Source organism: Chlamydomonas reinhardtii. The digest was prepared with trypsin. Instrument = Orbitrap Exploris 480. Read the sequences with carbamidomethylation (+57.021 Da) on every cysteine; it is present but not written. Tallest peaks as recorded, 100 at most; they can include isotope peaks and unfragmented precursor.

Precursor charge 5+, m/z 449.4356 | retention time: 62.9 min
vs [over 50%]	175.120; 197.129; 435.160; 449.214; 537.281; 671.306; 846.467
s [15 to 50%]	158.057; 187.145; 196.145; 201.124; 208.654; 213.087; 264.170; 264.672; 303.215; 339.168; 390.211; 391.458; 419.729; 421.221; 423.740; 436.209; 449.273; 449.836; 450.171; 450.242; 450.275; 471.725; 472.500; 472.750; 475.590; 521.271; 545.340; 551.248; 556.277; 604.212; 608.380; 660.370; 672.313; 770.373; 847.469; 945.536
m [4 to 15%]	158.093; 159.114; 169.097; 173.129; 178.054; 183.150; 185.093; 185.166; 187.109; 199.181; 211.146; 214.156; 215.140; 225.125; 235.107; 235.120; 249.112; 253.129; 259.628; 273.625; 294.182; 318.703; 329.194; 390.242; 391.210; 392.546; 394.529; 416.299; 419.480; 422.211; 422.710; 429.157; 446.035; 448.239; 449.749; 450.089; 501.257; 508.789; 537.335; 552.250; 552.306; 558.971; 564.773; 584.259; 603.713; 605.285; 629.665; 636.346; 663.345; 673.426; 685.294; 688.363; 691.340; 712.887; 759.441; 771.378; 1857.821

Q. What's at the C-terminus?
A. Arginine, i.e. R.

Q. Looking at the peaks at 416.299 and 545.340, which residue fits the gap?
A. Spacing 129.041 -> glutamate (E), residue mass 129.043.

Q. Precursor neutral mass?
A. With 1.00728 as the proton mass, (m/z − 1.00728) × 5 = 2242.142 Da.

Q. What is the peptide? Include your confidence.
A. {"QLDPDLHVDGHAVSVDELKR": 0.99}

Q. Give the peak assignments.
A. y1 = 175.12; y2 = 303.22; y3 = 416.30; y3 2+ = 208.65; y4 = 545.34; y5 = 660.37; y6 = 759.44; y7 = 846.47; y7 2+ = 423.74; y8 = 945.54; y9 2+ = 508.79; y12 2+ = 663.35; y13 2+ = 712.89; y13 3+ = 475.59; y14 3+ = 521.27; y15 3+ = 558.97; y17 3+ = 629.67; y1-NH3 = 158.09; y4-H2O 2+ = 264.17; b2-NH3 = 225.13; b3-H2O = 339.17; b5-H2O = 551.25; b11-H2O 2+ = 605.29; a2 = 214.16; prec-NH3 5+ = 446.04; b5-H2O M+1 = 552.25; y7 M+1 = 847.47